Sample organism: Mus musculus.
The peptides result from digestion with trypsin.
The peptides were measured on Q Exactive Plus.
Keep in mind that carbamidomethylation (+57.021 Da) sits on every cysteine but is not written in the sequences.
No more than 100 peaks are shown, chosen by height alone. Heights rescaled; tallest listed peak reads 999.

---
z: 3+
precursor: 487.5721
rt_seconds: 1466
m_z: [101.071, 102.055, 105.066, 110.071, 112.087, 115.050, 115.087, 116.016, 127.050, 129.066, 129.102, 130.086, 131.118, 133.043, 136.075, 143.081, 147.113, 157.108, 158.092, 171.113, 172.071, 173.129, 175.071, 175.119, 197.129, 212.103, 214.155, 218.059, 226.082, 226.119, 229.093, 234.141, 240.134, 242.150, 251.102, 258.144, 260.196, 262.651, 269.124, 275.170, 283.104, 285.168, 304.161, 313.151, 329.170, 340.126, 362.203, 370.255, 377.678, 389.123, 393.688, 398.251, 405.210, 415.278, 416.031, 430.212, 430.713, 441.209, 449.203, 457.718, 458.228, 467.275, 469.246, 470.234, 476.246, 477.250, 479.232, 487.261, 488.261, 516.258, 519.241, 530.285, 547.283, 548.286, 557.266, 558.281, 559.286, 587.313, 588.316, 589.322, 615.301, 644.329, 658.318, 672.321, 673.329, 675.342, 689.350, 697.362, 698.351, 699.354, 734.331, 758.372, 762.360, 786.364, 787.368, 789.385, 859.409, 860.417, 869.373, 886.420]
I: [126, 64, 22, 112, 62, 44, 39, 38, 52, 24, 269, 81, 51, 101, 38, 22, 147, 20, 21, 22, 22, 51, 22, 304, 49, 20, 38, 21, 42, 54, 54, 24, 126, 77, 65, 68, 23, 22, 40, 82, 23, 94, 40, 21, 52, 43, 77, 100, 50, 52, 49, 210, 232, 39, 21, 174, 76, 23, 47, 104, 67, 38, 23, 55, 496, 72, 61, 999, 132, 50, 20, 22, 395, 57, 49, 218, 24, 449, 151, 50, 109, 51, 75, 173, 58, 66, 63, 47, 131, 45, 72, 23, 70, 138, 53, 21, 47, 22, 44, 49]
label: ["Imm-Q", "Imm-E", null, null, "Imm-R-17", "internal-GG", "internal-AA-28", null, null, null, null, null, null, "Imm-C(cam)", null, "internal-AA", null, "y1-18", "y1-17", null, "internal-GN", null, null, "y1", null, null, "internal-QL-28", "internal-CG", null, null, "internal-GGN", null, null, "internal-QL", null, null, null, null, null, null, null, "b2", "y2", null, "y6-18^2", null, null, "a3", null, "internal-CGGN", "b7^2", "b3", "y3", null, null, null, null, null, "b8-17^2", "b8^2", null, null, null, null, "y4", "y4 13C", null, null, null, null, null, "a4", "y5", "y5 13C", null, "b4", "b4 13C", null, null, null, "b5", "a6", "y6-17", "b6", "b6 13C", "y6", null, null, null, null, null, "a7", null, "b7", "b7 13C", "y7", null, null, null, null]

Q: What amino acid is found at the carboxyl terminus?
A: Arginine, written R.

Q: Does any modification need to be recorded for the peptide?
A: No modification to report.

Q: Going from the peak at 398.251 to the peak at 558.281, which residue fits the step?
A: A residue mass of 160.031, that of cysteine (C) with carbamidomethylation, matches the observed gap of 160.030.

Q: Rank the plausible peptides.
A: RQLCGGNQAATER - 99%

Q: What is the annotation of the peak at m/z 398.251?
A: m/z 398.251 represents b3, namely the first 3 residues (RQL), charge 1+.

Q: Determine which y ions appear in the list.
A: y1, y2, y3, y4, y5, y6 and y7.